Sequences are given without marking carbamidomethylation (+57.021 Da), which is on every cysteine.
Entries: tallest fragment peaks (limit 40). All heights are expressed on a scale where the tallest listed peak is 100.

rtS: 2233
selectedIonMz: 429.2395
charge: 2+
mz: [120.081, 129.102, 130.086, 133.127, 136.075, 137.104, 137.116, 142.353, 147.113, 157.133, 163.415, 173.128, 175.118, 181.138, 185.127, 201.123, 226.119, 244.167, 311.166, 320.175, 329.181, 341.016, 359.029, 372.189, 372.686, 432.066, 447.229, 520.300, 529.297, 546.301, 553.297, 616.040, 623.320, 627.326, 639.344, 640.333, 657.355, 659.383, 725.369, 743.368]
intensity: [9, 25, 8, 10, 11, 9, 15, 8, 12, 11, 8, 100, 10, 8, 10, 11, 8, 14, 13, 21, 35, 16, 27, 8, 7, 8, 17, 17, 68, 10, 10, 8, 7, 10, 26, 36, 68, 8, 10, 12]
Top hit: SLQTVSGR(+10)
ID confidence: 95%
Other possibilities: none
Modifications: a heavy SILAC label on R8 | Chemical formula: C28[13C]6H62N8[15N]4O13 | Calculated mass: 856.4642 Da | Intensity explained: 51% | Backbone bonds with an ion: 4 of 7 | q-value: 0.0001 | Species: Homo sapiens | Measured neutral mass: 856.464 Da
Labelled peaks:
a2 173.128
y1 185.127
b2 201.123
y6-H2O++ 320.175
b3 329.181
b5 529.297
y6-H2O 639.344
y6-NH3 640.333
y6 657.355

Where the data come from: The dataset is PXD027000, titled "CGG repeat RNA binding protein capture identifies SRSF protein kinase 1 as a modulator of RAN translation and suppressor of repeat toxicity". Species: Homo sapiens. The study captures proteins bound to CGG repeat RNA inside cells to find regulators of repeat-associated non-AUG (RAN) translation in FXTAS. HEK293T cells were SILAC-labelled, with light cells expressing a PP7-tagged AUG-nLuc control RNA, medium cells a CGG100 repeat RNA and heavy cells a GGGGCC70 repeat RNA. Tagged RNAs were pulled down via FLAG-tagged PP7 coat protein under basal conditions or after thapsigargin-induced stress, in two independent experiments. Conditions of this sample: strain: HEK293T; material: cells; extract: FLAG pull-down of PP7-tagged RNA. The enzyme used for digestion was trypsin. The measurements used Orbitrap Fusion as the mass spectrometer and HCD for fragmentation.